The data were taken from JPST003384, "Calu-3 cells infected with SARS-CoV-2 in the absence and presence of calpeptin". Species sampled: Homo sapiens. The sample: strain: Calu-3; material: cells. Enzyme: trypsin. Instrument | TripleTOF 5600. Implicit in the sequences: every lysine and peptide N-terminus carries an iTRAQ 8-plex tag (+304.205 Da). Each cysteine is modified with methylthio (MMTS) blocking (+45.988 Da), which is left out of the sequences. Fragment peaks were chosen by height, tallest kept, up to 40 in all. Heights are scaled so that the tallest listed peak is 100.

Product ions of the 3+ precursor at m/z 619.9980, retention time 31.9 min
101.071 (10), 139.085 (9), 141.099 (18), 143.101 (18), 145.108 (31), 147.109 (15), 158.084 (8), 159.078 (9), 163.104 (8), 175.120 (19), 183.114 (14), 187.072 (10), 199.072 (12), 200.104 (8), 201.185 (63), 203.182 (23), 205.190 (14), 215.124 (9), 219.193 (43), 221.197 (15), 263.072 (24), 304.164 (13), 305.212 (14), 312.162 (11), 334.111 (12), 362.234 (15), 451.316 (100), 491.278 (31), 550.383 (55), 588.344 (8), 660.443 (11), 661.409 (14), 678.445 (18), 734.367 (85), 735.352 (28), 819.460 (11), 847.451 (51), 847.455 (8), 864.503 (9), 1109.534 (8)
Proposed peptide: GEENLM[Oxidation]DAQVK (confidence 99%)
Modifications: oxidation on M6
Calculated monoisotopic mass: 1856.9763 Da
Explained intensity: 48%
Bond coverage: 8 of 10
Protein: T-complex protein 1 subunit theta (CCT8, P50990)
Taxon: Homo sapiens
Residues whose order the peaks leave open: E3-N4, D7-A8
What each peak is: {"y1": 451.316, "b4": 734.367, "y2": 550.383, "b5": 847.451, "b2": 491.278, "y3": 678.445, "b1": 362.234, "y3-NH3": 661.409, "intact tag": 305.212, "Imm-Q": 101.071, "int DA": 187.072, "y5": 864.503, "int AQ": 200.104}